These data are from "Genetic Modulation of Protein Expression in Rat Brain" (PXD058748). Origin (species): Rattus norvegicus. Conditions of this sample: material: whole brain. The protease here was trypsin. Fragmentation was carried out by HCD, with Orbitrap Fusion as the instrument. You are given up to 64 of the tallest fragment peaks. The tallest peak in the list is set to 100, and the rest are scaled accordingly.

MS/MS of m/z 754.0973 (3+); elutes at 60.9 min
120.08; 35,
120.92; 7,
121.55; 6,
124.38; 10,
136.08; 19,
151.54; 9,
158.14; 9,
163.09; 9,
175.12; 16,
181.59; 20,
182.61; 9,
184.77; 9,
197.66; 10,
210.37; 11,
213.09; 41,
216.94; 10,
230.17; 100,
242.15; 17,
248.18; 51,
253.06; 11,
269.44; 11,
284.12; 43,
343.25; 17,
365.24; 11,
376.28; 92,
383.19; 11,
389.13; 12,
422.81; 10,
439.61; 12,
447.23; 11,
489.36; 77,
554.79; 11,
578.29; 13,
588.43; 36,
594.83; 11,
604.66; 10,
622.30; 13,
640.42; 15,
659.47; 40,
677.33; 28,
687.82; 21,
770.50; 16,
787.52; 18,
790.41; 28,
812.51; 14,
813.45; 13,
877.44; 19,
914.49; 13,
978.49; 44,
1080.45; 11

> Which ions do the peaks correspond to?
230.17: cleaved tag | 284.12: internal PDA | 376.28: y1 | 383.19: internal PDAV | 489.36: y2 | 588.43: y3 | 659.47: y4 | 677.33: b4 | 770.50: y5-NH3 | 787.52: y5 | 790.41: b5 | 813.45: b6-CH4SO | 877.44: b6 | 914.49: b7-CH4SO | 978.49: b7

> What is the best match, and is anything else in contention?
[TMT6plex]-WGGM[Oxidation]ISTPDAVLQAVIK[TMT6plex] 99%